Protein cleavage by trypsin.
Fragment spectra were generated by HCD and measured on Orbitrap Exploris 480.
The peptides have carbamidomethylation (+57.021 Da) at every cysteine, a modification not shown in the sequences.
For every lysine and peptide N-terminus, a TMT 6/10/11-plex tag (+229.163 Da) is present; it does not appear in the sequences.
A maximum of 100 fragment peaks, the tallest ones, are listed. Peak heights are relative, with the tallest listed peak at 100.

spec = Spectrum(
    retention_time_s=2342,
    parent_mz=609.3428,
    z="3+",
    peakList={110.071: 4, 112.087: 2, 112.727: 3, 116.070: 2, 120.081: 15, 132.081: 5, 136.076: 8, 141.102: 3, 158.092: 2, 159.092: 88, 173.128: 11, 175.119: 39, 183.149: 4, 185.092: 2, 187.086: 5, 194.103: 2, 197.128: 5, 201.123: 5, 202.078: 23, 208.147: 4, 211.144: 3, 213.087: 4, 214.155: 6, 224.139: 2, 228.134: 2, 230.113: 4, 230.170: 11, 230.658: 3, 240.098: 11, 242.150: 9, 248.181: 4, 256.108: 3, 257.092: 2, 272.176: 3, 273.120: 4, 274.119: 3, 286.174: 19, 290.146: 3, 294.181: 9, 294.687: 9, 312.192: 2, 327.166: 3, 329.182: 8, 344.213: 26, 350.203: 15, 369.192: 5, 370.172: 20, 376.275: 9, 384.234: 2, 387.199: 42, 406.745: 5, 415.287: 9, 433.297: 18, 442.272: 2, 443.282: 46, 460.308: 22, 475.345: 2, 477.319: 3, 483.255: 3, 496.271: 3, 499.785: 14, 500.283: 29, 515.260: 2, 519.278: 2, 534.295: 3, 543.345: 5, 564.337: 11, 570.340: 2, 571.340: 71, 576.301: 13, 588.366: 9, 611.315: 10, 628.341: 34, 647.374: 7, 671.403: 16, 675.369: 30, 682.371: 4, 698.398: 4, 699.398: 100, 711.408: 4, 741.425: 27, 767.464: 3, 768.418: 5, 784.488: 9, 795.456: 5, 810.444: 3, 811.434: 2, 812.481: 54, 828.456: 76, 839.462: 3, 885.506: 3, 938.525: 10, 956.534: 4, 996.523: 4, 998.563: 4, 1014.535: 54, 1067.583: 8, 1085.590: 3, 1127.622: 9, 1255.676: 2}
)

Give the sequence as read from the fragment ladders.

Taking the precursor at m/z 609.3428 with its charge of 3+, we get a neutral mass of 1825.007 Da.

y series, read from the C-terminus, starting from water plus a proton (19.018):
y1 175.119: +156.101 = R
y2 290.146: +115.027 = D
y3 387.199: +97.053 = P
y4 500.283: +113.084 = L/I
y5 628.341: +128.058 = Q
y6 741.425: +113.084 = L/I
y7 828.456: +87.031 = S
y8 1014.535: +186.079 = W
y9 1127.622: +113.087 = L/I
y10 1255.676: +128.054 = Q
Remainder from the last y ion to MH+: 570.34 = a gap of unknown composition

The b series goes from the N-terminus, and its starting value is a proton (1.007):
b1 344.213: +343.206 = N with the terminal +229.16
b2 443.282: +99.069 = V
b3 571.340: +128.058 = Q
b4 699.398: +128.058 = Q
b5 812.481: +113.083 = L/I
b6 998.563: +186.082 = W
b7 1085.590: +87.027 = S

The matching sequence is NVQQLWSLQIPDR, which has a calculated mass of 1825.005 Da. The mass differences alone cannot distinguish L from I.

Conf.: 99%
Assignments: 175.12 is y1; 290.15 is y2; 387.20 is y3; 194.10 is y3++; 500.28 is y4; 628.34 is y5; 741.43 is y6; 828.46 is y7; 1014.54 is y8; 1127.62 is y9; 1255.68 is y10; 344.21 is b1; 443.28 is b2; 571.34 is b3; 699.40 is b4; 812.48 is b5; 998.56 is b6; 1085.59 is b7; 158.09 is y1-NH3; 273.12 is y2-NH3; 369.19 is y3-H2O; 370.17 is y3-NH3; 483.26 is y4-NH3; 611.32 is y5-NH3; 810.44 is y7-H2O; 811.43 is y7-NH3; 996.52 is y8-H2O; 682.37 is b4-NH3; 795.46 is b5-NH3; 1067.58 is b7-H2O; 415.29 is a2; 543.35 is a3; 671.40 is a4; 784.49 is a5; 173.13 is internal-SL-CO; 183.15 is internal-IP-CO; 185.09 is internal-PD-CO; 201.12 is internal-SL; 211.14 is internal-IP; 213.09 is internal-PD; 214.16 is internal-QL-CO; 228.13 is internal-VQ; 242.15 is internal-QL; 256.11 is internal-WS-H2O; 274.12 is internal-WS; 329.18 is internal-SLQ; 515.26 is internal-QLWS; 112.09 is imm(R-NH3); 159.09 is imm(W); 230.17 is tag ion